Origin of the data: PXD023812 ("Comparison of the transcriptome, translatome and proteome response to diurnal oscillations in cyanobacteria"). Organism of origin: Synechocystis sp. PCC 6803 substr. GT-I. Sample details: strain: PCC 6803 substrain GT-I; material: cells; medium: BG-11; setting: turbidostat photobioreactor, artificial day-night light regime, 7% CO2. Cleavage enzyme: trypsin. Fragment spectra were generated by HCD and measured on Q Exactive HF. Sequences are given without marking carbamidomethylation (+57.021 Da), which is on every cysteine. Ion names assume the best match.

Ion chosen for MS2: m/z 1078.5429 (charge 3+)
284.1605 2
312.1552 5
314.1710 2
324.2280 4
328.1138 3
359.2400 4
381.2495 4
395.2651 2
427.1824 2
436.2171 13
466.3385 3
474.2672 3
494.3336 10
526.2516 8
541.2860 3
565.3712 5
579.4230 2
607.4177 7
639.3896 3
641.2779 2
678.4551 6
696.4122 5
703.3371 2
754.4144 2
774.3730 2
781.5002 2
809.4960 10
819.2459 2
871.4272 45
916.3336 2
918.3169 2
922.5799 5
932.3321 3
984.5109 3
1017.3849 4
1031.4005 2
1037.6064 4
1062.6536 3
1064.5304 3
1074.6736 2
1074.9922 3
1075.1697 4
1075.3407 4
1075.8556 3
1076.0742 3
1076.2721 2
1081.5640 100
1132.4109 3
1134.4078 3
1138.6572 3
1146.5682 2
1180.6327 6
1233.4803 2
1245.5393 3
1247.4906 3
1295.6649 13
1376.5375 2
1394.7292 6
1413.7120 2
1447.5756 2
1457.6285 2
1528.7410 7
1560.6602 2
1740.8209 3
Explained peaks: 359.24: y_3 +AIR, 474.27: y_4 +D, 703.34: y_6 +ND, 774.37: y_7 +A, 871.43: y_8 +P, 436.22: y_8++, 984.51: y_9 +I, 1081.56: y_10 +P, 541.29: y_10++, 1180.63: y_11 +V, 1295.66: y_12 +D, 1394.73: y_13 +V, 381.25: b_4, 494.33: b_5 +I, 607.42: b_6 +I, 678.46: b_7 +A, 809.50: b_8 +M, 922.58: b_9 +L, 1037.61: b_10 +D, 1138.66: b_11 +T, 1413.71: b_13 +N[Deamidated]C, 1528.74: b_14 +D, 1740.82: b_16 +PD, 1064.53: y_10-NH3, 466.34: a_5, 579.42: a_6, 781.50: a_8, 312.16: int PDV, 314.17: int DVV, 324.23: int IPI, 328.11: int DPD, 395.27: int PIIA, 427.18: int DPDV, 526.25: int PDVVD, 639.39: int PIIAML
Possible identities: {"LGIPIIAMLDTN[Deamidated]CDPDVVDVPIPANDDAIR": 0.98}
Modified residues: deamidation on N12; Elemental formula: C140H229N35O48S2; Calculated monoisotopic mass: 3232.5996 Da; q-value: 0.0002; Protein match: Small ribosomal subunit protein uS2 (rpsB, P74071); Position in protein: 179-208; Species: Synechocystis sp.; Observed mass: 3232.607 Da